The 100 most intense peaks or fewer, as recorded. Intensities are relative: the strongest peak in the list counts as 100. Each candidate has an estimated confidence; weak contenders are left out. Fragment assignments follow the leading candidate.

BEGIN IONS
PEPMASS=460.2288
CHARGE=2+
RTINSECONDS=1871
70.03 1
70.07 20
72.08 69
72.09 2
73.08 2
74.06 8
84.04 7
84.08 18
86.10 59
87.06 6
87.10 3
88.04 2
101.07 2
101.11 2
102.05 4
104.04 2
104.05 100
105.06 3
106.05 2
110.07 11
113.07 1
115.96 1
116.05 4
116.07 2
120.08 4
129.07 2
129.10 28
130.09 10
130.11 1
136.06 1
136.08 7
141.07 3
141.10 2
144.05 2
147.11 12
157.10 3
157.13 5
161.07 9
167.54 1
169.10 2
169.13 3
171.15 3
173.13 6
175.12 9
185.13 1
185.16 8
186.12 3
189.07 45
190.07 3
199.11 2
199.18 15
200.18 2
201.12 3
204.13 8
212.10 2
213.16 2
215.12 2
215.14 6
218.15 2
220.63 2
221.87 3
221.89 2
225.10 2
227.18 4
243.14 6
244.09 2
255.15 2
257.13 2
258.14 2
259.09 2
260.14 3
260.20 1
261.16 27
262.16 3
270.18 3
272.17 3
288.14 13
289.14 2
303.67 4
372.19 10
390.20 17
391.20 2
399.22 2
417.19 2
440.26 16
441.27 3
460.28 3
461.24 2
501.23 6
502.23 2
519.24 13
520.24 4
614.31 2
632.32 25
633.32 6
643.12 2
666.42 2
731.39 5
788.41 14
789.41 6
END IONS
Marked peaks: {"147.11": "y1", "204.13": "y2", "261.16": "y3", "390.20": "y4", "519.24": "y5", "632.32": "y6", "731.39": "y7", "788.41": "y8", "189.07": "b2", "288.14": "b3", "129.10": "y1-H2O", "130.09": "y1-NH3", "186.12": "y2-H2O", "372.19": "y4-H2O", "501.23": "y5-H2O", "614.31": "y6-H2O", "161.07": "a2", "260.14": "a3", "157.10": "GV internal", "185.16": "VL-CO internal", "213.16": "VL internal", "215.14": "LE-CO internal", "243.14": "LE internal", "244.09": "EGG internal", "270.18": "GVL internal", "399.22": "GVLE internal", "72.08": "V immonium", "84.04": "E-H2O immonium", "84.08": "K-NH3 immonium", "86.10": "L/I immonium", "101.11": "K immonium", "102.05": "E immonium", "104.05": "M immonium", "73.08": "V immonium isotope", "87.10": "L/I immonium isotope", "105.06": "M immonium isotope", "130.11": "y1-H2O isotope", "190.07": "b2 isotope", "262.16": "y3 isotope", "289.14": "b3 isotope", "391.20": "y4 isotope", "502.23": "y5-H2O isotope", "520.24": "y5 isotope", "633.32": "y6 isotope", "789.41": "y8 isotope"}
Call: MGVLEEGGK (confidence 99%)
Modified residues: none | Chemical formula: C38H66N10O14S | Monoisotopic mass: 918.4481 Da | Mass error: -5.5 ppm | Explained intensity: 74% | From protein: G patch domain-containing protein 4 (GPATCH4, Q5T3I0) | Species: Homo sapiens | Observed mass: 918.443 Da | Order taken from the database: none

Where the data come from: The study covers Caenorhabditis elegans and Homo sapiens. Digest: trypsin. Precursors were fragmented using HCD; instrument: Q Exactive HF.